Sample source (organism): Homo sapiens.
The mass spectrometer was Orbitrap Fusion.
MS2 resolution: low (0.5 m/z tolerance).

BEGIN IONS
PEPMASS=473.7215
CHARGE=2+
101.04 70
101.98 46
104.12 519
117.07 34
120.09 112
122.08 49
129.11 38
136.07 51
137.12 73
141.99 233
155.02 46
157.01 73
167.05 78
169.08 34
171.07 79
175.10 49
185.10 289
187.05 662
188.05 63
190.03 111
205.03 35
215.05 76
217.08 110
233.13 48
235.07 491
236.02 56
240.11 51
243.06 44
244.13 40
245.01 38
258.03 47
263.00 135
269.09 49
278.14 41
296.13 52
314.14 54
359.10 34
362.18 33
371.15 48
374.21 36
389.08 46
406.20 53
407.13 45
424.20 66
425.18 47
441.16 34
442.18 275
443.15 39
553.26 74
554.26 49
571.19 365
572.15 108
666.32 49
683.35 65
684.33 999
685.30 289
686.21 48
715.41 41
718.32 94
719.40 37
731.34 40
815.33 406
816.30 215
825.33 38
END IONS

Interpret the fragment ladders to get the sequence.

At charge 2+, a precursor m/z of 473.7215 gives a neutral mass of 945.428 Da.

y fragments, read from the C-terminus, starting with one water and one proton (19.018):
y ion 185.10: +166.08 = a gap (residues unknown)
y ion 314.14: +129.04 = E
y ion 442.18: +128.04 = K/Q
y ion 571.19: +129.01 = E
y ion 684.33: +113.14 = L/I
y ion 815.33: +131.00 = M
Spacing between the final y ion and MH+: 131.11 = M

Sequence with mass gaps: MMLE(K/Q)E[166.08 Da]. L stands for leucine or isoleucine, which have the same mass.

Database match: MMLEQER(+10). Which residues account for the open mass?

R(+10) weighs 166.109, for the gap of 166.08.
Calculated mass 945.429 Da; observed 945.428 Da.

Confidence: 0.99
Ions assigned:
185.10,y1
314.14,y2
442.18,y3
571.19,y4
684.33,y5
815.33,y6
263.00,b2
167.05,y1-H2O
296.13,y2-H2O
424.20,y3-H2O
553.26,y4-H2O
666.32,y5-H2O
235.07,a2
443.15,y3 isotope
572.15,y4 isotope
685.30,y5 isotope
816.30,y6 isotope